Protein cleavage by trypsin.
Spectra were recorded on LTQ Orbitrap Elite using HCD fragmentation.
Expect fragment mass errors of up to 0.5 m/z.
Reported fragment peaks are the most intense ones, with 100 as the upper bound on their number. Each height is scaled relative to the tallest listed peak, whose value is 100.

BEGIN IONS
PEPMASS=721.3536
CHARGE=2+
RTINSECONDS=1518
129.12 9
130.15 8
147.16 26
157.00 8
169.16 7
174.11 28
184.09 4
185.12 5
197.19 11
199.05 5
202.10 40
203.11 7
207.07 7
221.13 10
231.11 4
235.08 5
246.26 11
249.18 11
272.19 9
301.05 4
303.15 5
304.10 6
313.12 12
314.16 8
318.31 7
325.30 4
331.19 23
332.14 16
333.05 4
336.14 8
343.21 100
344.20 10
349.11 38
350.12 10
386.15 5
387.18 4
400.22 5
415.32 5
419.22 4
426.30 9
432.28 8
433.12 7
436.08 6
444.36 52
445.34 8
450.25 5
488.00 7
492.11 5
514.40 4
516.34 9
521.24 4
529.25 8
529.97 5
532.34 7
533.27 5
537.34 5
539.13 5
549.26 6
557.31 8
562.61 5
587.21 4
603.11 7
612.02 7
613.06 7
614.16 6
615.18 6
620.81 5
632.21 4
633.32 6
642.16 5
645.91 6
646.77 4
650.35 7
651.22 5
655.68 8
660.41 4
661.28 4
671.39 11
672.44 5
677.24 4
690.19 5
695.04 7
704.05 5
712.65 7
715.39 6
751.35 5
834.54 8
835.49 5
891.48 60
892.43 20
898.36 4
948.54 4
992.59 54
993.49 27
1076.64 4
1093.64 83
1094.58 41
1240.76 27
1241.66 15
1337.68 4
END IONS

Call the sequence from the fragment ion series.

Precursor m/z 721.3536, charge 2+, neutral mass 1440.693 Da.

y series, read from the C-terminus, beginning at water plus a proton (19.018):
y1 147.16: +128.14 = K/Q
y2 246.26: +99.10 = V
y3 343.21: +96.95 = P
y4 444.36: +101.15 = T
y5 557.31: +112.95 = L/I
y6 671.39: +114.08 = N
y7 834.54: +163.15 = perhaps Y
y8 891.48: +56.94 = G
y9 992.59: +101.11 = T
y10 1093.64: +101.05 = T
y11 1240.76: +147.12 = F
Last y -> MH+ (whole peptide): 200.94 = maybe N + S; order not shown

b ladder (N-terminus first), start = proton (1.007):
b2 202.10: +201.09 = maybe N + S; order not shown
b3 349.11: +147.01 = F
b4 450.25: +101.14 = T

From these steps alone: {201.09}FTTG{163.15}NLTPV(K/Q). I and L are not distinguished.

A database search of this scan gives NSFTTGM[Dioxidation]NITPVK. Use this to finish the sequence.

The gap of 201.09 is NS, calculated 201.075.
The gap of 163.15 is M[Dioxidation], calculated 163.030.
Whole peptide: calculated 1440.692 Da, measured 1440.693.

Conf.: high, 90%
Fragment annotation: 343.21: y3, 1093.64: y10, 891.48: y8, 992.59: y9, 444.36: y4, 1094.58: y10 isotope, 202.10: b2, 349.11: b3, 174.11: a2, 1240.76: y11, 993.49: y9 isotope, 147.16: y1, 331.19: b3-H2O, 892.43: y8 isotope, 1241.66: y11 isotope, 246.26: y2, 671.39: y6, 350.12: b3 isotope, 426.30: y4-H2O, 129.12: y1-H2O, 432.28: b4-H2O, 834.54: y7, 557.31: y5, 445.34: y4 isotope, 450.25: b4, 835.49: y7 isotope, 620.81: y11(2+), 185.12: b2-NH3, 672.44: y6 isotope, 184.09: b2-H2O, 1076.64: y10-NH3, 325.30: y3-H2O